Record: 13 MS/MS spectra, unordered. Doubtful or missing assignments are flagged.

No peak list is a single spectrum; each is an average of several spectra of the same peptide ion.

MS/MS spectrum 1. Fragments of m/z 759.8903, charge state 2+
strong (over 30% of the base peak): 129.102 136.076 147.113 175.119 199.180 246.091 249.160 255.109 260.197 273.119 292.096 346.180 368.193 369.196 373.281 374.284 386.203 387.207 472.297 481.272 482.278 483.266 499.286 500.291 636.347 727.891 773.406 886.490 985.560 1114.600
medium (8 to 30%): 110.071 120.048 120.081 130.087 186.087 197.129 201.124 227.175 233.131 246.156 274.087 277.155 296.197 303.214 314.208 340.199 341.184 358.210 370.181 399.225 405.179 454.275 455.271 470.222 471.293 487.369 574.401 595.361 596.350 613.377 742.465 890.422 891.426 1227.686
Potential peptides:
1. GSM[Oxidation]IEVLHSNFIR (prob. 99%)
Mods: oxidation on M3; Calculated monoisotopic mass: 1517.7660 Da; Protein match: Oligopeptide transport system permease protein OppB (oppB, P0AFH2); Taxon: Escherichia coli; Residues whose order the peaks leave open: G1-M3, S9-I12
Annotation: 175.12 is y1 +R; 636.35 is y5; 773.41 is y6 +H; 387.21 is y6^2; 886.49 is y7 +L; 985.56 is y8 +V; 1114.60 is y9 +E; 1227.69 is y10 +I; 292.10 is b3 +GSM[Oxidation]; 405.18 is b4 +I; 274.09 is b3-18; 341.18 is b4-64; 470.22 is b5-64; 727.89 is parent-64^2; 110.07 is imm. H; 120.08 is imm. F

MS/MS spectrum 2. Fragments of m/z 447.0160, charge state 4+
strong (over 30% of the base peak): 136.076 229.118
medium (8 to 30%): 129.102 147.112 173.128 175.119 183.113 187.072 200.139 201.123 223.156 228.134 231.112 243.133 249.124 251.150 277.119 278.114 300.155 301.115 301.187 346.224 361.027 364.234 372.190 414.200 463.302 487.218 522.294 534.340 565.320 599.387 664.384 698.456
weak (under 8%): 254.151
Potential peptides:
1. HLLVAYYNLVGIKPGK (prob. 99%)
Mods: none; Calculated monoisotopic mass: 1784.0349 Da; Protein match: Regulator of sigma D (rsd, P0AFX4); Taxon: Escherichia coli; Residues whose order the peaks leave open: H1-L2, Y6-L9, G11-K13, P14-G15
Annotation: 147.11 is y1 +K; 301.19 is y3 +PG; 599.39 is y6 +GIK; 698.46 is y7 +V; 251.15 is b2 +HL; 364.23 is b3 +L; 463.30 is b4 +V; 534.34 is b5 +A; 129.10 is y1-18; 346.22 is b3-18; 223.16 is a2; 200.14 is internal NL-28; 228.13 is internal NL; 278.11 is internal YN; 136.08 is imm. Y

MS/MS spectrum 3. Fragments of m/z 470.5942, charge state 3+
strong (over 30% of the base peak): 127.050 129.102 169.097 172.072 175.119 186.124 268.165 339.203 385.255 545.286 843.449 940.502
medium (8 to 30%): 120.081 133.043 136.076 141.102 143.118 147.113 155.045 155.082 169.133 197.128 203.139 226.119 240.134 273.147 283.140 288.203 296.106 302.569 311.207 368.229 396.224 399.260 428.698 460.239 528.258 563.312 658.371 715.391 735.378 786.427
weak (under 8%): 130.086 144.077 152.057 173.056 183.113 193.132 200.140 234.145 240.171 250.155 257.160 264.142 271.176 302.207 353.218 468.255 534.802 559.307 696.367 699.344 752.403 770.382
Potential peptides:
1. GNIGKPGAGIC[Carbamidomethyl]PLR (prob. 99%)
Mods: carbamidomethylation on C11; Calculated monoisotopic mass: 1408.7609 Da; Protein match: Protein YdeP (ydeP, P77561); Taxon: Escherichia coli; Residues whose order the peaks leave open: G1-N2
Annotation: 175.12 is y1 +R; 288.20 is y2 +L; 385.26 is y3 +P; 193.13 is y3^2; 545.29 is y4 +C[Carbamidomethyl]; 273.15 is y4^2; 658.37 is y5 +I; 715.39 is y6 +G; 786.43 is y7 +A; 843.45 is y8 +G; 940.50 is y9 +P; 534.80 is y10^2 +K; 563.31 is y11^2 +G; 172.07 is b2 +GN; 752.40 is b9; 271.18 is y2-17; 368.23 is y3-17; 528.26 is y4-17; 155.05 is b2-17; 735.38 is b9-17; 144.08 is a2; 257.16 is a3; 155.08 is internal PG; 186.12 is internal GK; 226.12 is internal PGA; 283.14 is internal PGAG; 396.22 is internal PGAGI; 133.04 is imm. C(cam)

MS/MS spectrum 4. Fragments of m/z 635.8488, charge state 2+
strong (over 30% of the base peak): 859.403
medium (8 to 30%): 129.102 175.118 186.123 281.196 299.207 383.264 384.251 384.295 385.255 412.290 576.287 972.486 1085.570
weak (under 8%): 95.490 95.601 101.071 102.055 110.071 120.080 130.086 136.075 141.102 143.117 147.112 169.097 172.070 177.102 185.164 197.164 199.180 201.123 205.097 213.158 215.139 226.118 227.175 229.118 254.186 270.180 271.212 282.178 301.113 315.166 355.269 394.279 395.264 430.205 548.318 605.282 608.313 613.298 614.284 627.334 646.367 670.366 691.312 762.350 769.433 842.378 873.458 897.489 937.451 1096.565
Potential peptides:
1. GKLIPADWQSR (prob. 99%)
Mods: none; Calculated monoisotopic mass: 1269.6830 Da; Protein match: Thiosulfate-binding protein (cysP, P16700); Taxon: Escherichia coli; Residues whose order the peaks leave open: G1-K2, W8-S10
Annotation: 175.12 is y1 +R; 576.29 is y4 +WQS; 691.31 is y5 +D; 762.35 is y6 +A; 859.40 is y7 +P; 430.21 is y7^2; 972.49 is y8 +I; 1085.57 is y9 +L; 186.12 is b2 +GK; 299.21 is b3 +L; 412.29 is b4 +I; 1096.57 is b10; 842.38 is y7-17; 169.10 is b2-17; 281.20 is b3-18; 282.18 is b3-17; 394.28 is b4-18; 395.26 is b4-17; 271.21 is a3; 384.30 is a4; 627.33 is parent-17^2; 199.18 is internal LI-28; 227.18 is internal LI; 355.27 is internal KLI; 101.07 is imm. Q

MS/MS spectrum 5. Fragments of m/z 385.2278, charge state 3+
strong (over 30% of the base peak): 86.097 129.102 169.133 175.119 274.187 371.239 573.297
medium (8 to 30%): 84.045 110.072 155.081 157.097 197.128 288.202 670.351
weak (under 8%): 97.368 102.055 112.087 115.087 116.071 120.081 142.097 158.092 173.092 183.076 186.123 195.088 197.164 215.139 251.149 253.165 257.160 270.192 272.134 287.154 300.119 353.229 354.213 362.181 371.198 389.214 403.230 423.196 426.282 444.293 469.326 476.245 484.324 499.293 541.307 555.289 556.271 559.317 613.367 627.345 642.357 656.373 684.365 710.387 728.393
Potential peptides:
1. GVLRN[Deamidated]ELPVR (prob. 99%)
Mods: deamidation on N5; Calculated monoisotopic mass: 1152.6615 Da; Protein match: Aminomethyltransferase (gcvT, P27248); Taxon: Escherichia coli; Residues whose order the peaks leave open: G1-V2, L3-R4
Annotation: 175.12 is y1 +R; 274.19 is y2 +V; 371.24 is y3 +P; 186.12 is y3^2; 484.32 is y4 +L; 613.37 is y5 +E; 728.39 is y6 +N[Deamidated]; 499.29 is y8^2 +LR; 157.10 is b2 +GV; 426.28 is b4 +LR; 541.31 is b5 +N[Deamidated]; 670.35 is b6 +E; 158.09 is y1-17; 257.16 is y2-17; 353.23 is y3-18; 354.21 is y3-17; 710.39 is y6-18; 129.10 is a2; 642.36 is a6; 169.13 is internal PV-28; 197.13 is internal PV; 270.19 is internal LR; 272.13 is internal RN[Deamidated]; 84.05 is imm. E-18; 86.10 is imm. L/I; 102.06 is imm. E; 112.09 is imm. R-17

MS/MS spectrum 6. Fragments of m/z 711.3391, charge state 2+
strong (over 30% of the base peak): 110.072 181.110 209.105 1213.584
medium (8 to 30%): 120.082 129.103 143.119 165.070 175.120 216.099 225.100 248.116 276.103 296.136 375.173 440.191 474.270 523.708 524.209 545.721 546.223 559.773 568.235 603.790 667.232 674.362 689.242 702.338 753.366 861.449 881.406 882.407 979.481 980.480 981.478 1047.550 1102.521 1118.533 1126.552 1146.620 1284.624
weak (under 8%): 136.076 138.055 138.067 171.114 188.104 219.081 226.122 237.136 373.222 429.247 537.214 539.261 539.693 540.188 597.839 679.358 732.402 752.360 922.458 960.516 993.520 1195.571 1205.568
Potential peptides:
1. HASFGGWQNVYR (prob. 99%)
Mods: none; Calculated monoisotopic mass: 1420.6636 Da; Residues whose order the peaks leave open: G6-W7, Q8-Y11
Annotation: 175.12 is y1 +R; 679.36 is y5; 922.46 is y7 +GW; 979.48 is y8 +G; 1126.55 is y9 +F; 1213.58 is y10 +S; 1284.62 is y11 +A; 209.11 is b2 +HA; 296.14 is b3 +S; 1195.57 is y10-18; 181.11 is a2; 702.34 is parent-18^2; 110.07 is imm. H; 120.08 is imm. F; 136.08 is imm. Y; 980.48 is y8 isotope; 981.48 is y8 2nd isotope

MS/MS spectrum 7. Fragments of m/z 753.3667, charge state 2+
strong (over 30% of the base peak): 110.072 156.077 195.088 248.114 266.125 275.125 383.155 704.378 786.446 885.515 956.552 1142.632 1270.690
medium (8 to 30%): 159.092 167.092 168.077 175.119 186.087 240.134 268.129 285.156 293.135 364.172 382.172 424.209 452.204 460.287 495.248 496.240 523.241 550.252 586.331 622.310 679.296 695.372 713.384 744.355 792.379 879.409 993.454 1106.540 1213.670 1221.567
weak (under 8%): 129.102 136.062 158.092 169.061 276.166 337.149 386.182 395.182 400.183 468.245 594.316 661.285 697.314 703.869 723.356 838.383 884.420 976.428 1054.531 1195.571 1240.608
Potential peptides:
1. HGAWAVTVGS[Phospho]AITR (prob. 95%)
Mods: phosphorylation on S10; Calculated monoisotopic mass: 1504.7188 Da; Protein match: Putative N-acetylmannosamine-6-phosphate 2-epimerase (nanE, P0A761); Taxon: Escherichia coli; Residues whose order the peaks leave open: H1-G2, V8-S10, A11-I12
Annotation: 175.12 is y1 +R; 276.17 is y2 +T; 460.29 is y4 +AI; 884.42 is y8; 1054.53 is y10 +AV; 1240.61 is y11 +W; 195.09 is b2 +HG; 266.13 is b3 +A; 452.20 is b4 +W; 523.24 is b5 +A; 622.31 is b6 +V; 723.36 is b7 +T; 158.09 is y1-17; 586.33 is y6-98; 786.45 is y8-98; 885.52 is y9-98; 956.55 is y10-98; 1142.63 is y11-98; 1213.67 is y12-98; 1270.69 is y13-98; 248.11 is b3-18; 167.09 is a2; 424.21 is a4; 495.25 is a5; 594.32 is a6; 695.37 is a7; 704.38 is parent-98^2; 744.36 is parent-18^2; 386.18 is internal GAWA; 110.07 is imm. H; 159.09 is imm. W
Likely co-fragmented peptide: QGVDLNSIEWAHH, 2+, precursor 753.36. Ions: 156.08 is y1; 186.09 is b2; 285.16 is b3; 293.14 is y2; 364.17 is y3; 400.18 is b4; 550.25 is y4; 679.30 is y5; 792.38 is y6; 879.41 is y7; 993.45 is y8; 1106.54 is y9; 1221.57 is y10

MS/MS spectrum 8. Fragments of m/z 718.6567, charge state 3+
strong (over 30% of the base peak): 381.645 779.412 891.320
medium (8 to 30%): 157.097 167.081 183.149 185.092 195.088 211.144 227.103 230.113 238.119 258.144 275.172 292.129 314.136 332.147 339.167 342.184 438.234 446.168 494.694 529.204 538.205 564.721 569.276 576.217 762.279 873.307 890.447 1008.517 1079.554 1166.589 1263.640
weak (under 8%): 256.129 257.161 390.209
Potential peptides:
1. HGHN[Deamidated]EADEPSATQPLMYQK (prob. 99%)
Mods: deamidation on N4; Calculated monoisotopic mass: 2152.9484 Da; Protein match: 2-oxoglutarate dehydrogenase E1 component (sucA, P0AFG3); Taxon: Escherichia coli; Residues whose order the peaks leave open: H1-G2, N4-E5, A6-D7, T12-Q13, P14-L15, Q18-K19
Annotation: 275.17 is y2 +QK; 438.23 is y3 +Y; 569.28 is y4 +M; 779.41 is y6 +PL; 390.21 is y6^2; 1008.52 is y8 +TQ; 1079.55 is y9 +A; 1166.59 is y10 +S; 1263.64 is y11 +P; 195.09 is b2 +HG; 332.15 is b3 +H; 576.22 is b5 +N[Deamidated]E; 762.28 is b7 +AD; 381.65 is b7^2; 891.32 is b8 +E; 446.17 is b8^2; 494.69 is b9^2 +P; 538.21 is b10^2 +S; 257.16 is y2-18; 258.14 is y2-17; 890.45 is y7-17; 314.14 is b3-18; 873.31 is b8-18; 529.20 is b10-18^2; 564.72 is b11-18^2; 157.10 is internal PS-28; 167.08 is internal PS-18; 183.15 is internal PL-28; 185.09 is internal PS; 211.14 is internal PL; 227.10 is internal EP; 230.11 is internal TQ; 238.12 is internal PSA-18; 256.13 is internal PSA; 292.13 is internal YQ; 342.18 is internal PLM

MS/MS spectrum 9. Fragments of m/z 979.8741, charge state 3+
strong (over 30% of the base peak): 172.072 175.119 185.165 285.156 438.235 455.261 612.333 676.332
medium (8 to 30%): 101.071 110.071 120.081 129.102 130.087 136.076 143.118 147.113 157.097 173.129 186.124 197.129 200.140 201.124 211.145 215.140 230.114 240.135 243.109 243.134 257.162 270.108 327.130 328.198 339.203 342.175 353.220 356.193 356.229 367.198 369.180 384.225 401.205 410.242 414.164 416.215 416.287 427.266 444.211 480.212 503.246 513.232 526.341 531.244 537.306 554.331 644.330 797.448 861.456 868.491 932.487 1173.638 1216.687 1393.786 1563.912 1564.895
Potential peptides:
1. GNLVAVISN[Deamidated]GTAVLGLGNIGALAGKPVM[Oxidation]EGK (prob. 70%)
2. GNLVAVISNGTAVLGLGN[Deamidated]IGALAGKPVM[Oxidation]EGK (prob. 20%)
Protein match: NADP-dependent malic enzyme (maeB, P76558); Taxon: Escherichia coli
Annotation (first sequence): 147.11 is y1 +K; 480.21 is y4 +M[Oxidation]EG; 676.33 is y6 +PV; 861.46 is y8 +GK; 932.49 is y9 +A; 1173.64 is y12 +GAL; 172.07 is b2 +GN; 285.16 is b3 +L; 384.23 is b4 +V; 455.26 is b5 +A; 554.33 is b6 +V; 129.10 is y1-18; 130.09 is y1-17; 186.12 is y2-18; 416.22 is y4-64; 612.33 is y6-64; 797.45 is y8-64; 868.49 is y9-64; 1393.79 is y15-64; 367.20 is b4-17; 438.24 is b5-17; 537.31 is b6-17; 257.16 is a3; 356.23 is a4; 427.27 is a5; 526.34 is a6; 230.11 is internal GTA; 342.18 is internal GLGN; 356.19 is internal NIGA

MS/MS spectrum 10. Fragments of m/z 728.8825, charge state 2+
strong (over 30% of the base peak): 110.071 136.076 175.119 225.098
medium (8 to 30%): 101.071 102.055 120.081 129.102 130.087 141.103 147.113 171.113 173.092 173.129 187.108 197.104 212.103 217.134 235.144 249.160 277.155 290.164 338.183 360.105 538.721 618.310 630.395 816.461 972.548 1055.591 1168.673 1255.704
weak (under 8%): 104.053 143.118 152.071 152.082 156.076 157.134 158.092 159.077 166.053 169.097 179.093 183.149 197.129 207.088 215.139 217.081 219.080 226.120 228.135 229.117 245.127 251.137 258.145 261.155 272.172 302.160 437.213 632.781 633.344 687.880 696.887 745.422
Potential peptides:
1. HSLM[Oxidation]GVADALAISR (prob. 99%)
Mods: oxidation on M4; Calculated monoisotopic mass: 1455.7504 Da; Protein match: Copper-exporting P-type ATPase (copA, Q59385); Taxon: Escherichia coli; Residues whose order the peaks leave open: H1-S2, G5-V6, A9-S13
Annotation: 175.12 is y1 +R; 630.40 is y6; 745.42 is y7 +D; 816.46 is y8 +A; 972.55 is y10 +GV; 225.10 is b2 +HS; 338.18 is b3 +L; 158.09 is y1-17; 245.13 is y2-17; 1055.59 is y11-64; 1168.67 is y12-64; 1255.70 is y13-64; 207.09 is b2-18; 197.10 is a2; 696.89 is parent-64^2; 228.14 is internal GVA; 104.05 is imm. M; 110.07 is imm. H

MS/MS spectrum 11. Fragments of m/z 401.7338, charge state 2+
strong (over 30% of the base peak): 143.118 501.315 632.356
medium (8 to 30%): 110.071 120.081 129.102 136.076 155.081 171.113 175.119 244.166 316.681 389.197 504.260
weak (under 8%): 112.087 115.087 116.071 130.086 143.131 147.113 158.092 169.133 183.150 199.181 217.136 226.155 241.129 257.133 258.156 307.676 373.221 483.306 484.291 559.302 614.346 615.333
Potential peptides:
1. GLMTRPK (prob. 99%)
Mods: none; Calculated monoisotopic mass: 801.4531 Da; Protein match: Ribose import ATP-binding protein RbsA (rbsA, P04983); Taxon: Escherichia coli; Residues whose order the peaks leave open: T4-R5
Annotation: 147.11 is y1 +K; 244.17 is y2 +P; 501.32 is y4 +TR; 632.36 is y5 +M; 316.68 is y5^2; 373.22 is y6^2 +L; 171.11 is b2 +GL; 559.30 is b5 +MTR; 129.10 is y1-18; 130.09 is y1-17; 226.16 is y2-18; 483.31 is y4-18; 484.29 is y4-17; 614.35 is y5-18; 615.33 is y5-17; 307.68 is y5-18^2; 143.12 is a2; 258.16 is internal TR; 389.20 is internal MTR; 112.09 is imm. R-17

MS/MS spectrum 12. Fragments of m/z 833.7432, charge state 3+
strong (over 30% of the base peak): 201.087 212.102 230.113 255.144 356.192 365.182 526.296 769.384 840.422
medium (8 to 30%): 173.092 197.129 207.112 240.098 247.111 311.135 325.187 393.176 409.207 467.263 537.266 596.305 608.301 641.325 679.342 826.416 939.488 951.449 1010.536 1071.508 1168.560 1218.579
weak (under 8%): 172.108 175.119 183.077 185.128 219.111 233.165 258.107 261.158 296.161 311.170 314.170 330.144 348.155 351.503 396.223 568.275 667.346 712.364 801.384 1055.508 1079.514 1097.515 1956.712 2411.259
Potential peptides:
1. GTAYPDPVQAAFIAEQAGADGITVH (prob. 99%)
Mods: none; Calculated monoisotopic mass: 2498.2078 Da; Protein match: Pyridoxine 5'-phosphate synthase (pdxJ, P0A794); Taxon: Escherichia coli; Residues whose order the peaks leave open: G1-A3, P5-V8, Q9-A11, E15-Q16, G21-I22, V24-H25
Annotation: 255.14 is y2 +VH; 356.19 is y3 +T; 526.30 is y5 +GI; 641.33 is y6 +D; 712.36 is y7 +A; 769.38 is y8 +G; 840.42 is y9 +A; 1097.52 is y11 +EQ; 1168.56 is y12 +A; 230.11 is b3 +GTA; 393.18 is b4 +Y; 801.38 is b8; 1071.51 is b11 +QAA; 1218.58 is b12 +F; 951.45 is y10-17; 1079.51 is y11-18; 212.10 is b3-18; 365.18 is a4; 173.09 is internal TA; 183.08 is internal AE-18; 185.13 is internal IA; 197.13 is internal PV; 201.09 is internal AE; 219.11 is internal AF; 233.17 is internal FI-28; 240.10 is internal EQ-18; 258.11 is internal EQ; 261.16 is internal FI; 296.16 is internal IAE-18; 314.17 is internal IAE; 325.19 is internal PVQ; 396.22 is internal PVQA; 409.21 is internal PDPV; 467.26 is internal PVQAA; 537.27 is internal PDPVQ; 608.30 is internal PDPVQA

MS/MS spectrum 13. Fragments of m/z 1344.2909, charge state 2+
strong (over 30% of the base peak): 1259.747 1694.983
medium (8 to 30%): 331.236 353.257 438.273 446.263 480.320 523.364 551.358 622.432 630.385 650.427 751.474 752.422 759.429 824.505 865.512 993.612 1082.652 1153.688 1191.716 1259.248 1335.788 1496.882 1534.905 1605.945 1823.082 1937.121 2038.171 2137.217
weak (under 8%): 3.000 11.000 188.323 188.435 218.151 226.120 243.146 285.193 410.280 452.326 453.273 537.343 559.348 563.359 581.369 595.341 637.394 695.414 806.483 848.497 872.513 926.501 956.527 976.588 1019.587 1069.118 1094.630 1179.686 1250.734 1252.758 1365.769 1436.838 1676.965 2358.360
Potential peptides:
1. GLPLGLVTNKPTPFVAPLLEALDIAK (prob. 99%)
Mods: none; Calculated monoisotopic mass: 2686.5673 Da; Protein match: Phosphoglycolate phosphatase (gph, P32662); Taxon: Escherichia coli; Residues whose order the peaks leave open: G1-L2, P3-G5, P11-T12, P13-F14, P17-L18, A25-K26
Annotation: 218.15 is y2 +AK; 331.24 is y3 +I; 446.26 is y4 +D; 559.35 is y5 +L; 630.39 is y6 +A; 759.43 is y7 +E; 872.51 is y8 +L; 1082.65 is y10 +PL; 1153.69 is y11 +A; 1252.76 is y12 +V; 1496.88 is y14 +PF; 1694.98 is y16 +PT; 1823.08 is y17 +K; 1937.12 is y18 +N; 2038.17 is y19 +T; 1019.59 is y19^2; 1069.12 is y20^2 +V; 1259.25 is y24^2; 438.27 is b5; 551.36 is b6 +L; 650.43 is b7 +V; 751.47 is b8 +T; 865.51 is b9 +N; 993.61 is b10 +K; 1191.72 is b12 +PT; 1534.91 is b15 +PFV; 1605.95 is b16 +A; 1676.97 is y16-18; 1250.73 is y24-17^2; 848.50 is b9-17; 976.59 is b10-17; 410.28 is a5; 523.36 is a6; 622.43 is a7; 1335.79 is parent-17^2; 243.15 is internal NK; 453.27 is internal PLLE; 480.32 is internal PLGLV; 581.37 is internal PLGLVT; 637.39 is internal PLLEAL; 1259.75 is y24^2 isotope

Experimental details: Derived from Escherichia coli. The data were collected using HCD fragmentation.